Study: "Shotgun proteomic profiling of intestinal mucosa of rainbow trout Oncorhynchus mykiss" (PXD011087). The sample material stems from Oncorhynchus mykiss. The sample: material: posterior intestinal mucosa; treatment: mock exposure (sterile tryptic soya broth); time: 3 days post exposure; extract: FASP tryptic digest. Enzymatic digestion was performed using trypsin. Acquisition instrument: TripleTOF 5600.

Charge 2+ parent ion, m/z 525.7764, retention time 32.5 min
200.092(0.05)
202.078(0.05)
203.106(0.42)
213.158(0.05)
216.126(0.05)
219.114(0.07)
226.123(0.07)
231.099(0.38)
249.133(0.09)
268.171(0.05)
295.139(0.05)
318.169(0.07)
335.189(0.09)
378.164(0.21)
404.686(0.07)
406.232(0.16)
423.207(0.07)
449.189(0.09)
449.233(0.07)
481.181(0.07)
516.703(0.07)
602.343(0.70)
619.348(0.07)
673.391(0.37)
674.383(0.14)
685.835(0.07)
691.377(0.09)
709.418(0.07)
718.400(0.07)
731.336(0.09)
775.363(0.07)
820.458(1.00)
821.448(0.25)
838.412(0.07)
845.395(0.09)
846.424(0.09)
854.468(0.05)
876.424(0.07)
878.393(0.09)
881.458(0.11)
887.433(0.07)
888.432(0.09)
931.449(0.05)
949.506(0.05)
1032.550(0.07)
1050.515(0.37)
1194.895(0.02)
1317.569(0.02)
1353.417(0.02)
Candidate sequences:
* TEFAPVATSK 99%
Modifications: none
Formula: C47H75N11O16
Theoretical neutral mass: 1049.5393 Da
Mass error: -1.0 ppm
Intensity explained: 53%
Order not fixed by the main ion series: P5-V6, T8-K10
Peaks accounted for:
- 820.458: y8
- 602.343: y6
- 203.106: a2
- 231.099: b2
- 673.391: y7
- 378.164: b3
- 406.232: y4
- 335.189: y3
- 219.114: int. FA
- 318.169: y3-17
- 949.506: y9